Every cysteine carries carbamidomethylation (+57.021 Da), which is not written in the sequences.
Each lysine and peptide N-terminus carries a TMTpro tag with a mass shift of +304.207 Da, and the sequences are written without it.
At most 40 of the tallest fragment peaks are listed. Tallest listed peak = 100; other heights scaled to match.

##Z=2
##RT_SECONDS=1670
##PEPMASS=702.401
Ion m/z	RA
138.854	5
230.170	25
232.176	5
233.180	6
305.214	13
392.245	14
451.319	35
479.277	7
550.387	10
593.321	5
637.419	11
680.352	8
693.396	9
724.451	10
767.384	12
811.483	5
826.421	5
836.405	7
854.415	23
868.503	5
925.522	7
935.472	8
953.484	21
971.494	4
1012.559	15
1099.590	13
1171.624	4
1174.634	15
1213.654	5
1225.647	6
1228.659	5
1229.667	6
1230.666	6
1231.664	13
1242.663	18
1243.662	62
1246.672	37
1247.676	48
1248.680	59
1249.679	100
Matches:
- SSGGSSSVK - 99%
Modifications: only the fixed ones
Bond coverage: 8 of 8
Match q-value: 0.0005
Protein's organism: Homo sapiens
Stretches of unproven order: none
Marked peaks: 451.319 -> y1 | 854.415 -> b7 | 953.484 -> b8 | 1012.559 -> y8 | 392.245 -> b1 | 305.214 -> intact tag | 767.384 -> b6 | 637.419 -> y3 | 550.387 -> y2 | 724.451 -> y4 | 693.396 -> precursor-H2O++ | 680.352 -> b5 | 935.472 -> b8-H2O | 925.522 -> y7 | 836.405 -> b7-H2O | 479.277 -> b2 | 811.483 -> y5 | 868.503 -> y6 | 826.421 -> a7 | 593.321 -> b4

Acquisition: Species: Homo sapiens. The digest was prepared with trypsin. Instrument: Orbitrap Exploris 480; fragmentation: HCD.